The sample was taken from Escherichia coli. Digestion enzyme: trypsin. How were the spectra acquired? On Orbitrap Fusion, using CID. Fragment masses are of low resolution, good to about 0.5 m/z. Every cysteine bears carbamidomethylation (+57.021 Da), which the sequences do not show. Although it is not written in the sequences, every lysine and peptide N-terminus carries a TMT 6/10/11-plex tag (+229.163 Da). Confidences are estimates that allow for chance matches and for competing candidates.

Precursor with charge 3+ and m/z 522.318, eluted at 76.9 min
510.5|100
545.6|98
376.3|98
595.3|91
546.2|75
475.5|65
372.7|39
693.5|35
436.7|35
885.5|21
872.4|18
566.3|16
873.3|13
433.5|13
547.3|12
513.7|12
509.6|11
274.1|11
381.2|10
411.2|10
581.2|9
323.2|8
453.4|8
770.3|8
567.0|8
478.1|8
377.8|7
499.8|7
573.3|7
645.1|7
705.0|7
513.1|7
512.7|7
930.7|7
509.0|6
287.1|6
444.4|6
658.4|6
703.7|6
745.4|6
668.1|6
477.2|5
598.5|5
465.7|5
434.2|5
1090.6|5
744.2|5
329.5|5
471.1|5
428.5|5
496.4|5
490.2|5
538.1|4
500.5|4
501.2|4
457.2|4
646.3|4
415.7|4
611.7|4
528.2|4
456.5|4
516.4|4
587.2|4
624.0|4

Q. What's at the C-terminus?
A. Lysine (K)

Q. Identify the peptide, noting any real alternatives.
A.
#1 GLMNVQFAVK [0.99]

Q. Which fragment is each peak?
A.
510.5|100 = b7²⁺
545.6|98 = b8²⁺
376.3|98 = y1
595.3|91 = b9²⁺
546.2|75 = ?
475.5|65 = y2
372.7|39 = b5²⁺
693.5|35 = y4
436.7|35 = b6²⁺
885.5|21 = ?
872.4|18 = b6
566.3|16 = ?
873.3|13 = b6 13C
433.5|13 = ?
547.3|12 = ?
513.7|12 = ?
509.6|11 = ?
274.1|11 = y3²⁺
381.2|10 = ?
411.2|10 = y5²⁺
581.2|9 = ?
323.2|8 = b4²⁺
453.4|8 = ?
770.3|8 = ?
567.0|8 = ?
478.1|8 = ?
377.8|7 = ?
499.8|7 = ?
573.3|7 = ?
645.1|7 = ?
705.0|7 = ?
513.1|7 = ?
512.7|7 = ?
930.7|7 = ?
509.0|6 = ?
287.1|6 = b1
444.4|6 = ?
658.4|6 = ?
703.7|6 = ?
745.4|6 = ?
668.1|6 = ?
477.2|5 = ?
598.5|5 = ?
465.7|5 = ?
434.2|5 = ?
1090.6|5 = b8
744.2|5 = ?
329.5|5 = ?
471.1|5 = ?
428.5|5 = ?
496.4|5 = ?
490.2|5 = ?
538.1|4 = ?
500.5|4 = ?
501.2|4 = ?
457.2|4 = ?
646.3|4 = ?
415.7|4 = ?
611.7|4 = ?
528.2|4 = ?
456.5|4 = ?
516.4|4 = ?
587.2|4 = ?
624.0|4 = ?

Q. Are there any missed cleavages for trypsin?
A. No, none.